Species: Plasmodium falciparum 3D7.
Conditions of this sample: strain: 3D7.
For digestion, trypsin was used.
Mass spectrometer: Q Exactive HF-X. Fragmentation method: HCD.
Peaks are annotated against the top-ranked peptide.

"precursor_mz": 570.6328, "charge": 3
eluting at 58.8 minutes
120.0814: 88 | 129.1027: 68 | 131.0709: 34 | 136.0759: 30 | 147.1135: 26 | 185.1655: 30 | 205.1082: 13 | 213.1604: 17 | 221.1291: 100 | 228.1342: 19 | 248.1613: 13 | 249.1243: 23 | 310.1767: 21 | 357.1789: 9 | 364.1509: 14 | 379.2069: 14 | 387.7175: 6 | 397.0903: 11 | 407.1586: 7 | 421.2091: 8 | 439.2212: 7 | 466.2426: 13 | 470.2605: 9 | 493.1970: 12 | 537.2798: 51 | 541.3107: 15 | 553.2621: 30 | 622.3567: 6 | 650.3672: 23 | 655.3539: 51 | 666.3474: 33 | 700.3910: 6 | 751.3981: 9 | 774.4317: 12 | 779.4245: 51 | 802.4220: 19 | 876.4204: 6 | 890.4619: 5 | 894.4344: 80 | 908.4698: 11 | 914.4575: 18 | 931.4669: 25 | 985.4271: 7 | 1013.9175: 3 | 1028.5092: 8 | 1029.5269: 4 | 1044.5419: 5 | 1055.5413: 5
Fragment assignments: 147.1135 [y1 +K]; 310.1767 [y2 +Y]; 439.2212 [y3 +E]; 553.2621 [y4 +N]; 666.3474 [y5 +I]; 779.4245 [y6 +I]; 908.4698 [y7 +E]; 1055.5413 [y8 +F]; 541.3107 [b5]; 655.3539 [b6 +N]; 802.4220 [b7 +F]; 931.4669 [b8 +E]; 1044.5419 [b9 +I]; 129.1027 [y1-H2O]; 421.2091 [y3-H2O]; 890.4619 [y7-H2O]; 774.4317 [a7]; 228.1342 [internal IN]; 357.1789 [internal INE]; 407.1586 [internal NEY]; 470.2605 [internal EIIN]; 120.0814 [immonium F]; 136.0759 [immonium Y]
ID: LRDGVNFEIINEYK
Match confidence: 0.99
Alternatives: none found
Modified residues: none
Formula: C77H120N20O24
Share of listed intensity explained: 52%
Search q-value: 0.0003
From protein: Eukaryotic translation initiation factor 3 subunit I (PF3D7_0716800, Q8IBT2)
Position in protein: 210-223
Precursor neutral mass: 1708.877 Da